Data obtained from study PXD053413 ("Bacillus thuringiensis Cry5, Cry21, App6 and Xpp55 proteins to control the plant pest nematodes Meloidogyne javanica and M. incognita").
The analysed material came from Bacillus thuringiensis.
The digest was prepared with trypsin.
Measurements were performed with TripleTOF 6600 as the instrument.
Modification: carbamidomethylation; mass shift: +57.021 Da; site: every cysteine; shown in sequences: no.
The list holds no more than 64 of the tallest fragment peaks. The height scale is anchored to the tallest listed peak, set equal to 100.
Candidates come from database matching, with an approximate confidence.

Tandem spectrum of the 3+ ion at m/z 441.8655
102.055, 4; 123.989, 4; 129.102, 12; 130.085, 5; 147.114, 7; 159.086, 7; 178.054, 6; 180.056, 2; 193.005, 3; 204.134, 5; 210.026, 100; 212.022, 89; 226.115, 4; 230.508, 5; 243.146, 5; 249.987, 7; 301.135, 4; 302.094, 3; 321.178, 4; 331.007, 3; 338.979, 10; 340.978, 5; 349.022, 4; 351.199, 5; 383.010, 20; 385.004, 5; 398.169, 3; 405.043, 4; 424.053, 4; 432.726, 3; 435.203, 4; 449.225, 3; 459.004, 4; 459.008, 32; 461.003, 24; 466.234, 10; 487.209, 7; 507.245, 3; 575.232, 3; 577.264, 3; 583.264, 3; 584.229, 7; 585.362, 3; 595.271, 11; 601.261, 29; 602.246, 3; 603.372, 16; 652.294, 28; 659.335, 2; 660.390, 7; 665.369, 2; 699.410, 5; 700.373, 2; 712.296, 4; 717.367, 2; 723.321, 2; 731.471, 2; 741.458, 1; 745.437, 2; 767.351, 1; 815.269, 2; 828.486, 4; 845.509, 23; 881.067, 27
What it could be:
  DAKGDNAGEDFGK (99%)
Molecular formula: C54H82N16O23 | Monoisotopic mass: 1322.5739 Da | Intensity explained: 23% | Cleavages seen: 8 of 12 | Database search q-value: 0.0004 | Residues the ladder does not order: D1-D5
Interpreted peaks:
102.055,immonium E
129.102,y1-H2O
130.085,y1-NH3
147.114,y1
204.134,y2
301.135,b6 2+
351.199,y3
466.234,y4
487.209,b5
577.264,y5-H2O
584.229,b6-NH3
595.271,y5
601.261,b6
652.294,y6
712.296,b8-NH3
723.321,y7